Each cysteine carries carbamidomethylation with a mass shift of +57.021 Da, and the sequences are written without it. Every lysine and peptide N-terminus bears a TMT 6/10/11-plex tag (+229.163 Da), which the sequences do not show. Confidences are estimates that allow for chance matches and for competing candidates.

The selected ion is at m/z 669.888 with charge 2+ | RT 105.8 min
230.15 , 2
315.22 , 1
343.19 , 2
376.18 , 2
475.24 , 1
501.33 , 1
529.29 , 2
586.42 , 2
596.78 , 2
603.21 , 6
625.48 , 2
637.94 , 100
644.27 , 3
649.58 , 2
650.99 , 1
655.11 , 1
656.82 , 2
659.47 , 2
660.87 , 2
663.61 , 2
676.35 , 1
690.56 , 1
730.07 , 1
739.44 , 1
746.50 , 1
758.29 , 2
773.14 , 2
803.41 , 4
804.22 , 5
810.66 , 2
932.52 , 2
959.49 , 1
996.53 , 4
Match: IWM(ox)GMVK
Posterior probability: 85%
Modifications: oxidation on M3 | Chemical formula: C56[13C]8H105N11[15N]2O13S2 | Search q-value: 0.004 | Source protein: Carnitine O-palmitoyltransferase 1, liver isoform (CPT1A, P50416) | Observed mass: 1337.761 Da | Residues the ladder does not order: W2-M3, G4-K7
Fragment assignments:
230.15 , 2 "?"
315.22 , 1 "?"
343.19 , 2 "b1"
376.18 , 2 "?"
475.24 , 1 "?"
501.33 , 1 "?"
529.29 , 2 "?"
586.42 , 2 "?"
596.78 , 2 "?"
603.21 , 6 "?"
625.48 , 2 "?"
637.94 , 100 "?"
644.27 , 3 "?"
649.58 , 2 "?"
650.99 , 1 "?"
655.11 , 1 "?"
656.82 , 2 "?"
659.47 , 2 "?"
660.87 , 2 "precursor-H2O++"
663.61 , 2 "y4"
676.35 , 1 "?"
690.56 , 1 "?"
730.07 , 1 "?"
739.44 , 1 "?"
746.50 , 1 "?"
758.29 , 2 "?"
773.14 , 2 "?"
803.41 , 4 "?"
804.22 , 5 "?"
810.66 , 2 "?"
932.52 , 2 "?"
959.49 , 1 "?"
996.53 , 4 "y6"

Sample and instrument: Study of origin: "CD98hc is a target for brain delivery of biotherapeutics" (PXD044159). Species sampled: Homo sapiens. Proteolytic enzyme: trypsin. Spectra were recorded on Orbitrap Fusion using CID fragmentation. Fragments were measured at unit resolution, so match them within 0.5 m/z.